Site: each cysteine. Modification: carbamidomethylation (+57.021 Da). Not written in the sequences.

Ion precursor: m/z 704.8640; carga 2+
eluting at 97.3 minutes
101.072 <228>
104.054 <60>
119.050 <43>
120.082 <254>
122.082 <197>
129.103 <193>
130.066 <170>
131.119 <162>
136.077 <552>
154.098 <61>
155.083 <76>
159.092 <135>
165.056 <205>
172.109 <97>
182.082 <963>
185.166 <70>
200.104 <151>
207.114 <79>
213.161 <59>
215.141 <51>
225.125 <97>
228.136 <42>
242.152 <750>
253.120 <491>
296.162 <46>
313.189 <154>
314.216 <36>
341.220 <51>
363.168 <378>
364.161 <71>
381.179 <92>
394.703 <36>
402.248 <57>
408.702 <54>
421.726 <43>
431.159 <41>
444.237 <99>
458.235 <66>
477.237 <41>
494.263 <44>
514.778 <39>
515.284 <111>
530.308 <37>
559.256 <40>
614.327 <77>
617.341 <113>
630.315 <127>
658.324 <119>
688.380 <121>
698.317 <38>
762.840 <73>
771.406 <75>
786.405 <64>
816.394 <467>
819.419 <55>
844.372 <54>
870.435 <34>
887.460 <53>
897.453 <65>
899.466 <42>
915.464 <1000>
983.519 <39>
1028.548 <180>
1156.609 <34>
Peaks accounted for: 101.072: imm Q; 136.077: imm Y; 159.092: imm W; 172.109: int QA-CO; 182.082: y1; 185.166: int VL-CO; 200.104: int QA; 213.161: int VL; 242.152: int LQ; 253.120: y2; 313.189: int LQA; 341.220: int VLQ; 363.168: y3-H2O; 381.179: y3; 408.702: b7++; 431.159: int EDW; 458.235: b8++; 477.237: y4-NH3; 494.263: y4; 514.778: b9++; 515.284: b5; 559.256: int KEDW; 614.327: b11++; 630.315: b6; 816.394: b7; 897.453: b8-H2O; 915.464: b8; 1028.548: b9; 1156.609: b10
Shortlist:
#1 SGLKEDWVLQAY	confident, 99%
Mods: none | Calculated monoisotopic mass: 1407.7034 Da | Neutral mass: 1407.713 Da | Termini: one end was not made by the enzyme | Residues whose order the peaks leave open: S1-E5

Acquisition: Species listed for the study: Ixodes scapularis and Oryctolagus cuniculus. enzyme=trypsin. The mass spectrometer used for acquisition was Q Exactive HF.